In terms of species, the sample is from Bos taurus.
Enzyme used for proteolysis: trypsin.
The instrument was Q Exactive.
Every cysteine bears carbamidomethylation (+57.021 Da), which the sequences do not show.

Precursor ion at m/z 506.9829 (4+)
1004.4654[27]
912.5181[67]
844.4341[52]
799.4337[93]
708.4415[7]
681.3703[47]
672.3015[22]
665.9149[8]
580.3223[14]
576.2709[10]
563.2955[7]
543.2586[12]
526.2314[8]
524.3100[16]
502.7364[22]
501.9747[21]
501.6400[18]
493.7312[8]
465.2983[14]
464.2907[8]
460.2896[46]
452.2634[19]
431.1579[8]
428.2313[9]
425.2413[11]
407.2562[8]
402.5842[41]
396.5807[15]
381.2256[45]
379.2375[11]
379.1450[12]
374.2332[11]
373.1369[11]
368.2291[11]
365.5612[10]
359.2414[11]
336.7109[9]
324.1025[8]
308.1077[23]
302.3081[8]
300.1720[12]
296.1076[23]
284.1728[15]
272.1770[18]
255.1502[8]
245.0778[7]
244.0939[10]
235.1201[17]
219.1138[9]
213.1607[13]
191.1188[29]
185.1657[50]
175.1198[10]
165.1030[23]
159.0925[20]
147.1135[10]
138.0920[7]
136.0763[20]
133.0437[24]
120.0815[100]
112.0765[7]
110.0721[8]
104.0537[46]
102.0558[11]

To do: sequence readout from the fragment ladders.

Precursor m/z 506.9829 at 4+ works out to 2023.902 Da neutral mass.

y series, read from the C-terminus, starting from water plus a proton (19.018):
y1 147.1135: +128.0957 = K
y2 284.1728: +137.0593 = H
y3 381.2256: +97.0528 = P
y4 452.2634: +71.0378 = A
y5 580.3223: +128.0589 = Q
y6 681.3703: +101.0480 = T
y7 844.4341: +163.0638 = Y
y8 1004.4654: +160.0313 = C(+57.02)
Subtracting the last y ion from MH+: 1020.44 = a gap (residues unknown)

Reading the b ions from the N-terminus, with a proton (1.007) as the start:
b2 300.1720: +299.1647 = possibly L/I + W (order not shown)
b3 428.2313: +128.0593 = Q
b4 543.2586: +115.0273 = D
b5 672.3015: +129.0429 = E

Given the precursor mass, the b ion at 672.3015 and the y ion at 1004.4654 break bonds that are 349.15 apart: possibly W + Y (order not shown)

Putting the steps together: [gap 299.1647]QDE[gap 349.15]CYTQAPHK. This is not a full sequence.

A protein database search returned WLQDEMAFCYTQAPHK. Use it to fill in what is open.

299.1647 Da is WL, whose residues add up to 299.163.
349.15 Da is MAF, whose residues add up to 349.146.
Total: 2023.892 Da calculated, 2023.902 Da from the precursor.

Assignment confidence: near certain, 99%
Identified fragments: imm. E at 102.0558 | imm. M at 104.0537 | imm. H at 110.0721 | imm. F at 120.0815 | imm. C(cam) at 133.0437 | imm. Y at 136.0763 | y1 at 147.1135 | imm. W at 159.0925 | y3(2+) at 191.1188 | internal AF at 219.1138 | internal PH at 235.1201 | internal QD at 244.0939 | internal DE at 245.0778 | a2 at 272.1770 | y2 at 284.1728 | internal CY-28 at 296.1076 | b2 at 300.1720 | internal FC at 308.1077 | internal CY at 324.1025 | internal QDE at 373.1369 | internal AFC at 379.1450 | y3 at 381.2256 | b3 at 428.2313 | y4 at 452.2634 | y8-18(2+) at 493.7312 | y8(2+) at 502.7364 | b4-17 at 526.2314 | b4 at 543.2586 | y5-17 at 563.2955 | y9(2+) at 576.2709 | y5 at 580.3223 | b5 at 672.3015 | y6 at 681.3703 | y7 at 844.4341 | y8 at 1004.4654